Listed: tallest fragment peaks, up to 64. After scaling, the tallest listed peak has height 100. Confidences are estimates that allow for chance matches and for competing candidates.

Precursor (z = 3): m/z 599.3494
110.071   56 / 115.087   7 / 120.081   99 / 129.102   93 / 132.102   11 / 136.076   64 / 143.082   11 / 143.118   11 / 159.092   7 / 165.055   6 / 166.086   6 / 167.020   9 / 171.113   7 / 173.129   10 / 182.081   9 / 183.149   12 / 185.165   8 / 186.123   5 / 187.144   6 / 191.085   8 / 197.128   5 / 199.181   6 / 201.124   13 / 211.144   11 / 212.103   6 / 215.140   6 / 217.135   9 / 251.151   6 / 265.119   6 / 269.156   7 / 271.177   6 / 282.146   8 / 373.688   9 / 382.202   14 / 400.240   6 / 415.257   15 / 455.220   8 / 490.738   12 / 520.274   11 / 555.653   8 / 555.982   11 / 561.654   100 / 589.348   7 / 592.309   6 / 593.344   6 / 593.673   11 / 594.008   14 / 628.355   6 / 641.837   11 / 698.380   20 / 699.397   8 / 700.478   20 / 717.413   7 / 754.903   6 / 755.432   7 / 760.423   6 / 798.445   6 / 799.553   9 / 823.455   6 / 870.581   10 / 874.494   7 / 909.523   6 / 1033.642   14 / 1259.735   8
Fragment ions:
y1 +L 132.102
y6 700.478
y7 +V 799.553
y8 +A 870.581
y9 +Y 1033.642
y11 +PE 1259.735
b3 +SRR 400.240
b4^2+ +H 269.156
b6^2+ +PE 382.202
b10^2+ 592.309
b11^2+ +V 641.837
b12^2+ +L 698.380
y2-NH3 271.177
b4-NH3 520.274
b6-NH3^2+ 373.688
b7-NH3^2+ 455.220
b8-NH3^2+ 490.738
prec-H2O^3+ 593.344
prec-NH3^3+ 593.673
immonium H 110.071
immonium Y 136.076
prec-NH3^3+ 13C 594.008
Shortlist: {"SRRHPEYAVSVLLRL": "confident"}
Molecular formula: C80H134N26O21 | Calculated monoisotopic mass: 1795.0217 Da | Intensity explained: 36% | Backbone bonds with an ion: 10 of 14 | From protein: Albumin (ALB, P02769) | Taxon: Bos taurus | Precursor neutral mass: 1795.026 Da

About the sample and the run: Species in the dataset: Escherichia coli and Homo sapiens. The study asks whether proteasome-derived peptides act as antimicrobial defense peptides and how proteasome composition changes during bacterial infection. A549 lung epithelial cells were infected with Salmonella enterica for 1 or 4 hours in triplicate and analysed by whole-cell shotgun proteomics, peptidomics of proteasome-derived peptides (MAPP) and proteasome pull-down proteomics. Experimental condition: strain: A549; material: cells. Digestion protocol: none (no protease). Instrument = Orbitrap Exploris 480; fragmentation = HCD.